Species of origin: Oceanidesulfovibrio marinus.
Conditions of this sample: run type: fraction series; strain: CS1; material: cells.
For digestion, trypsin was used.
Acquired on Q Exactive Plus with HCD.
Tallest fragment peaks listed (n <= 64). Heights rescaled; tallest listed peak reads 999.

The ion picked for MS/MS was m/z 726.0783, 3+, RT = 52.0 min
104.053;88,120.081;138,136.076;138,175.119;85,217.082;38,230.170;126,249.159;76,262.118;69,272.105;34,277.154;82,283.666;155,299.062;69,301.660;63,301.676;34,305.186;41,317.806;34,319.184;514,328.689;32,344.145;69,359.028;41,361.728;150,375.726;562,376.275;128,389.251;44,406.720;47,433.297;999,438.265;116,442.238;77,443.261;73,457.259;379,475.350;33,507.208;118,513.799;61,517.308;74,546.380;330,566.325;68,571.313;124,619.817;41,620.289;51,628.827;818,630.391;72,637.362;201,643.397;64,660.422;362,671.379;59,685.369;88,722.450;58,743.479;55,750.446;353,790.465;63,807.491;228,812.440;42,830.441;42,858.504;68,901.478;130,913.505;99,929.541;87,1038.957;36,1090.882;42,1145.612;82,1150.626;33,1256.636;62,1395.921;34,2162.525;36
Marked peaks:
ion	m/z
Imm-F	120.081
Imm-Y	136.076
intact tag	230.170
int. IY-28	249.159
int. FN	262.118
int. IY	277.154
b3(2+)	283.666
b4(2+)	319.184
int. LDD	344.145
b5(2+)	375.726
y1	376.275
y2	433.297
b2	438.265
b6(2+)	457.259
int. YLDD	507.208
b7(2+)	513.799
y3	546.380
b3	566.325
b8(2+)	571.313
b9-18(2+)	619.817
b9(2+)	628.827
b4	637.362
y4-17	643.397
y4	660.422
b10(2+)	685.369
a5	722.450
b5	750.446
y5-17	790.465
y5	807.491
b6	913.505
y8	1150.626
b9	1256.636
Putative peptide: [+229.1629]-AHQAIYLDDLFNLGK[+229.1629] 0.99
Formula: C95[13C]8H160N22[15N]2O27 | Precursor error: +1.7 ppm | Intensity explained: 78% | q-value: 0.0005 | Residues the ladder does not order: A1-H2
Another precursor seems to contribute: [+229.1629]-LGEEATAMSEADILQTLR, 3+, precursor 726.39. Ions: y1 175.119, y3 389.251, y4 517.308, y5 630.391, y6 743.479, b6 830.441, y7 858.504, b7 901.478, y8 929.541, y10 1145.612